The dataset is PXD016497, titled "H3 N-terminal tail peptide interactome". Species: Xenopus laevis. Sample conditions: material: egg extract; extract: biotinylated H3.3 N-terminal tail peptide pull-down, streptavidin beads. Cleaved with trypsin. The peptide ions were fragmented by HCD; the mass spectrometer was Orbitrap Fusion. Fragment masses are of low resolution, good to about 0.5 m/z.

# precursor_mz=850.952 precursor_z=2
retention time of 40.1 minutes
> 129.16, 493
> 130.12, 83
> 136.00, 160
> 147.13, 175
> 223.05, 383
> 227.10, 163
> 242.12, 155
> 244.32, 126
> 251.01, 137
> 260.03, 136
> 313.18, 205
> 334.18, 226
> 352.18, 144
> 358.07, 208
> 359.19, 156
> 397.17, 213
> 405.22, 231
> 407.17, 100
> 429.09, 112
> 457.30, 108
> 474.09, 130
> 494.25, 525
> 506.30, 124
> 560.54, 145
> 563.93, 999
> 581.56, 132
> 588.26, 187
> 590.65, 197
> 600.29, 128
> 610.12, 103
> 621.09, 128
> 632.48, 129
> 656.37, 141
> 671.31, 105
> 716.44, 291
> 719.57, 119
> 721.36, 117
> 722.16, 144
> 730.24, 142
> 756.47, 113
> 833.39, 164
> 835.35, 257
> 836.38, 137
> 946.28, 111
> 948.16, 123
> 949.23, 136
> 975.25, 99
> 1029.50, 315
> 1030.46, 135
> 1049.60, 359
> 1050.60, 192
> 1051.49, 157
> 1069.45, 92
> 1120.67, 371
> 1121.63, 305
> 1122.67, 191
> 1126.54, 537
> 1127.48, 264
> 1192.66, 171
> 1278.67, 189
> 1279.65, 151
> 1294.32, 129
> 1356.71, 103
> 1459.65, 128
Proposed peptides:
1) SYTASAATLNINPHLK | 99%
Modifications: none
Share of listed intensity explained: 40%
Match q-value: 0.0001
Observed mass: 1699.889 Da
Stretches of unproven order: S1-Y2, S5-A6, T8-L9, I11-N12
What each peak is: 147.13 y1+ +K, 260.03 y2+ +L, 397.17 y3+ +H, 494.25 y4+ +P, 721.36 y6+ +IN, 835.35 y7+ +N, 1049.60 y9+ +TL, 1120.67 y10+ +A, 1278.67 y12+ +SA, 251.01 b2+ +SY, 352.18 b3+ +T, 129.16 y1-H2O+, 242.12 y2-H2O+, 334.18 b3-H2O+, 405.22 b4-H2O+, 223.05 a2+, 136.00 Y immonium, 836.38 y7+ 13C, 1050.60 y9+ 13C, 1121.63 y10+ 13C, 1279.65 y12+ 13C